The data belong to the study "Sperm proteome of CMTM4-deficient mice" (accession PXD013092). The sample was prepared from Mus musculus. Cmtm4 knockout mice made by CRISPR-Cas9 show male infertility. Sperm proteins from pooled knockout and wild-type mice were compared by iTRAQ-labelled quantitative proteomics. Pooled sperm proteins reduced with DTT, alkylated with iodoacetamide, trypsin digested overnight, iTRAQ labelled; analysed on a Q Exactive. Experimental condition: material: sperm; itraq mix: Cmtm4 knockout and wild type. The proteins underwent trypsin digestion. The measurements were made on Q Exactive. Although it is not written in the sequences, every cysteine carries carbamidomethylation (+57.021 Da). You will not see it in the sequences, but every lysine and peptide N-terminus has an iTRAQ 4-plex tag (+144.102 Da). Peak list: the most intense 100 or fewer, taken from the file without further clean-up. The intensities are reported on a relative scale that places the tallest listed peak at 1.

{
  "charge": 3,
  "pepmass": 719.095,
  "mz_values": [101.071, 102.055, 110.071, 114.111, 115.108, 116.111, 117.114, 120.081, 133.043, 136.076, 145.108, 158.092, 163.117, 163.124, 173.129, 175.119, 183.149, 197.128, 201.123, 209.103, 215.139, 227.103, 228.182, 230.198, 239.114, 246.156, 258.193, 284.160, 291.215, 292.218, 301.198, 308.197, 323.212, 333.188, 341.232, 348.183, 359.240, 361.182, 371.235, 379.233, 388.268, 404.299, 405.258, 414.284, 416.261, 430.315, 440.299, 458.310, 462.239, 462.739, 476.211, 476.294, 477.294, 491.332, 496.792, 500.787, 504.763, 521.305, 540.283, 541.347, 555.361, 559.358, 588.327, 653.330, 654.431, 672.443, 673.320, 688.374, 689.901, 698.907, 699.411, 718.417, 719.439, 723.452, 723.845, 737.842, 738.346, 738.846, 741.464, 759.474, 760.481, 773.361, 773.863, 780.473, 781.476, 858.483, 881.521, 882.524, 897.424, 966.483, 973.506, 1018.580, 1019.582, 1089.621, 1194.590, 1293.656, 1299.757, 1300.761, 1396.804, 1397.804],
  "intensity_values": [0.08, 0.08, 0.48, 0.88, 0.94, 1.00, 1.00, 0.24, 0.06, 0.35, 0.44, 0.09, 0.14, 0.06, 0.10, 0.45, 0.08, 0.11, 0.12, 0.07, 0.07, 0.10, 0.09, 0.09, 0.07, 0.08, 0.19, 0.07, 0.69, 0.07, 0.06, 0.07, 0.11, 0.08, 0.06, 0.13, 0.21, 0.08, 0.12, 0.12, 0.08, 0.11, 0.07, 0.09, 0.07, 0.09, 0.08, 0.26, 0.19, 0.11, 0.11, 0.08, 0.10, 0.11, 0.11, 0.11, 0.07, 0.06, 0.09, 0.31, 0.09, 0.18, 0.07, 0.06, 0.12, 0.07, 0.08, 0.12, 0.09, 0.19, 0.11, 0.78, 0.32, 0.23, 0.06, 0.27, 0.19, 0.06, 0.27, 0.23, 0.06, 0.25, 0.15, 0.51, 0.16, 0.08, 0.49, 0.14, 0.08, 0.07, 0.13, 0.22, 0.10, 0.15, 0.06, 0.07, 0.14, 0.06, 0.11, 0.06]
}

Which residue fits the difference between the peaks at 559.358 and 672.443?
A gap of 113.085 fits leucine or isoleucine (L/I), residue mass 113.084.

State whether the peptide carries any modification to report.
No modification to report.

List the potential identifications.
LTVTISPPLAHTGPAPVLAR
How sure: 98%

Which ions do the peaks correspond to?
175.119 (y1); 246.156 (y2); 555.361 (y5); 723.452 (y7); 780.473 (y8); 881.521 (y9); 1018.580 (y10); 1089.621 (y11); 1299.757 (y13); 1396.804 (y14); 698.907 (y14++); 258.193 (b1); 359.240 (b2); 458.310 (b3); 559.358 (b4); 672.443 (b5); 759.474 (b6); 158.092 (y1-NH3); 500.787 (y10-H2O++); 689.901 (y14-H2O++); 341.232 (b2-H2O); 440.299 (b3-H2O); 541.347 (b4-H2O); 654.431 (b5-H2O); 741.464 (b6-H2O); 230.198 (a1); 430.315 (a3); 173.129 (int. TV-CO); 197.128 (int. PV); 201.123 (int. TV); 209.103 (int. AH); 215.139 (int. TI); 239.114 (int. HT); 308.197 (int. PPL); 379.233 (int. PPLA); 110.071 (H immonium); 145.108 (intact tag); 114.111 (reporter); 115.108 (reporter); 116.111 (reporter); 117.114 (reporter); 699.411 (y14++ 13C); 760.481 (b6 13C); 781.476 (y8 13C); 882.524 (y9 13C); 1019.582 (y10 13C); 1300.761 (y13 13C); 1397.804 (y14 13C)

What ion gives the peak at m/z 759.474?
Ion: b6. m/z: 759.474. Corresponds to the first 6 residues (LTVTIS), charge 1+.

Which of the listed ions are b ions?
b1, b2, b3, b4, b5 and b6.

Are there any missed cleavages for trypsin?
Zero missed sites.